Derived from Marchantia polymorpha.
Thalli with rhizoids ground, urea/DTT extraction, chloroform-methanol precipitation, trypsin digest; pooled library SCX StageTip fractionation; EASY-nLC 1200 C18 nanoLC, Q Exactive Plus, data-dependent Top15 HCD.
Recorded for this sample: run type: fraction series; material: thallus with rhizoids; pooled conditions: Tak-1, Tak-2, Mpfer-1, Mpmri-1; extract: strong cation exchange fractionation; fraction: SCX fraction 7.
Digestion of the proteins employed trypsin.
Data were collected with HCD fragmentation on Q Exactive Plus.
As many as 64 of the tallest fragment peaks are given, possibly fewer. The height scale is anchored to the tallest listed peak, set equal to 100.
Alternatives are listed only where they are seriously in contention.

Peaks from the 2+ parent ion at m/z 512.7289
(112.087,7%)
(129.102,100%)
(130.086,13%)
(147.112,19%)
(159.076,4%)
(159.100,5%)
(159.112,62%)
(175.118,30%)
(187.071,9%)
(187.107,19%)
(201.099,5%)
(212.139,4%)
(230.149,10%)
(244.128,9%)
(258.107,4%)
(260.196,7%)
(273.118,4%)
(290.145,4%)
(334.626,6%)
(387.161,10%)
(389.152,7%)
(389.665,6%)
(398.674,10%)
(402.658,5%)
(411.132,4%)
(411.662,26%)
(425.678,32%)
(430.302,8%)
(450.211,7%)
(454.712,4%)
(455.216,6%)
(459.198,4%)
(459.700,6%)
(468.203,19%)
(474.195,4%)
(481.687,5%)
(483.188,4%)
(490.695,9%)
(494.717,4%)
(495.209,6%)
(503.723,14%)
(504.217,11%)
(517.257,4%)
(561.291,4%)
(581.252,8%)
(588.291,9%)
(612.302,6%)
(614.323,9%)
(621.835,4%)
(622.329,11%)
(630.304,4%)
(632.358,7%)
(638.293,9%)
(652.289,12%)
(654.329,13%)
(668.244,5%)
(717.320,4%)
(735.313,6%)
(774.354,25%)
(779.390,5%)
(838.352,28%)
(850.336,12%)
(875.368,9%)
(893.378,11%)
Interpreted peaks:
175.118 y1
450.211 y4
581.252 y5
652.289 y6
838.352 y8
187.107 b2
244.128 b3
850.336 b9
517.257 y5-CH4SO
588.291 y6-CH4SO
774.354 y8-CH4SO
159.112 a2
503.723 precursor-H2O++
504.217 precursor-NH3++
258.107 internal GEA
112.087 Imm-R-NH3
Peptide candidates:
- SVGEAMAM[Oxidation]GR	95%
Modifications: oxidation on M8 | Precursor mass error: -4.4 ppm | Explained intensity: 36% | Cleavages seen: 6 of 9